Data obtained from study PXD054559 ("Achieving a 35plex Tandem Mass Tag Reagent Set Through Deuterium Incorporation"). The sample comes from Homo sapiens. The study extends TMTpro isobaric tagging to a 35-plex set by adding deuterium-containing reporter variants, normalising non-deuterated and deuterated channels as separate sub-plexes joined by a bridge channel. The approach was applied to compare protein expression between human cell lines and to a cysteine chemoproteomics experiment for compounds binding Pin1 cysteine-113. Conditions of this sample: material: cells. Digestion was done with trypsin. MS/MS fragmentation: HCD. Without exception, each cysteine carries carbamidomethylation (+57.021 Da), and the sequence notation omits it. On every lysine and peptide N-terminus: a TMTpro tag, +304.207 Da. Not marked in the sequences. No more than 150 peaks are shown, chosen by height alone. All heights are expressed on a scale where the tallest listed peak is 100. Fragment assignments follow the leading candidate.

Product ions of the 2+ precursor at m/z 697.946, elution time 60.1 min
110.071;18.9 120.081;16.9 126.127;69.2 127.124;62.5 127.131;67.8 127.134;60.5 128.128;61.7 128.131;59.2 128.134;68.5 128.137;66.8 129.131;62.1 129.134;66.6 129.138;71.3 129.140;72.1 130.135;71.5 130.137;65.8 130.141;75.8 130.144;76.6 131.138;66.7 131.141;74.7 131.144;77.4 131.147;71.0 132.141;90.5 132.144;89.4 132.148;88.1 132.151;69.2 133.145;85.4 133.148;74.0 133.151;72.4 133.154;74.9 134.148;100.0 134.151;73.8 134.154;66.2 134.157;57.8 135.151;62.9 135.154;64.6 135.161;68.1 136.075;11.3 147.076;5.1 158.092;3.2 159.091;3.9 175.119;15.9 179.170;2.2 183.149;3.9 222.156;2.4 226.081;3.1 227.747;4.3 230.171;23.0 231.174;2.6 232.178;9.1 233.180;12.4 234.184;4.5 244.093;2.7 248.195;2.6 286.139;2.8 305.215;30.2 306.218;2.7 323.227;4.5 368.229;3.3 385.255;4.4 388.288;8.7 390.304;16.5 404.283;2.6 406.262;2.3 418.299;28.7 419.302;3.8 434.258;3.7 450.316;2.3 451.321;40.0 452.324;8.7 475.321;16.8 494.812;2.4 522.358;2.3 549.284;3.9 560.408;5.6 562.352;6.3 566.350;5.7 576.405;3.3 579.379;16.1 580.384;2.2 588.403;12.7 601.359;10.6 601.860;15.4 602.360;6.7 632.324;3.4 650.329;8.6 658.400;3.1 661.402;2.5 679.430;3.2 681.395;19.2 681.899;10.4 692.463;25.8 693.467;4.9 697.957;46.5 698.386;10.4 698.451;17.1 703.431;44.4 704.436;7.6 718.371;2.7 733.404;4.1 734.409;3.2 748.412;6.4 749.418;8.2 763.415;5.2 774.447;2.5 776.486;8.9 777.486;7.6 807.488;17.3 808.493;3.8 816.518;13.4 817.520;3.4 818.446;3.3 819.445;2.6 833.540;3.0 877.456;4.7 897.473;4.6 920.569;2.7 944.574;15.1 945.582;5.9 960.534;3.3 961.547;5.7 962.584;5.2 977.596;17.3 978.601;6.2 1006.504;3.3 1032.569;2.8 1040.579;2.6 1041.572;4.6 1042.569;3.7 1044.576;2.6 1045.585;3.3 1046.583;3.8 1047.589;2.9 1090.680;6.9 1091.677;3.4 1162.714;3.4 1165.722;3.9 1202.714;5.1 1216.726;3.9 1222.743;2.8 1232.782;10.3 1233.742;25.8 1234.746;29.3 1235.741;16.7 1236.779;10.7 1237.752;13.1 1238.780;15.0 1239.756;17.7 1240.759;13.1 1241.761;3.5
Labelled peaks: 451.321 -> y1; 579.379 -> y2; 692.463 -> y3; 807.488 -> y4; 920.569 -> y5; 977.596 -> y6; 418.299 -> b1; 475.321 -> b2; 588.403 -> b3; 703.431 -> b4; 816.518 -> b5; 944.574 -> b6; 562.352 -> y2-NH3; 390.304 -> a1; 560.408 -> a3; 286.139 -> GID internal; 305.215 -> cleaved tag; 126.127 -> tag reporter; 127.124 -> tag reporter; 127.131 -> tag reporter; 127.134 -> tag reporter; 128.128 -> tag reporter; 128.131 -> tag reporter; 128.134 -> tag reporter; 128.137 -> tag reporter; 129.131 -> tag reporter; 129.134 -> tag reporter; 129.138 -> tag reporter; 129.140 -> tag reporter; 130.135 -> tag reporter; 130.137 -> tag reporter; 130.141 -> tag reporter; 130.144 -> tag reporter; 131.138 -> tag reporter; 131.141 -> tag reporter; 131.144 -> tag reporter; 131.147 -> tag reporter; 132.141 -> tag reporter; 132.144 -> tag reporter; 132.148 -> tag reporter; 132.151 -> tag reporter; 133.145 -> tag reporter; 133.148 -> tag reporter; 133.151 -> tag reporter; 133.154 -> tag reporter; 134.148 -> tag reporter; 134.151 -> tag reporter; 134.154 -> tag reporter; 134.157 -> tag reporter; 135.151 -> tag reporter; 135.154 -> tag reporter; 135.161 -> tag reporter; 306.218 -> cleaved tag 13C; 419.302 -> b1 13C; 452.324 -> y1 13C; 580.384 -> y2 13C; 693.467 -> y3 13C; 704.436 -> b4 13C; 808.493 -> y4 13C; 817.520 -> b5 13C; 945.582 -> b6 13C; 978.601 -> y6 13C
Peptide: LGIDLQK
Posterior probability: 98%
Mods: only the fixed ones
Elemental formula: C51[13C]14H113N11[15N]4O17
Calculated mass: 1393.8790 Da
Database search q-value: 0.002
From protein: Serine/threonine-protein kinase VRK2 (VRK2, Q86Y07)
Residues: 124-130
Residues the ladder does not order: none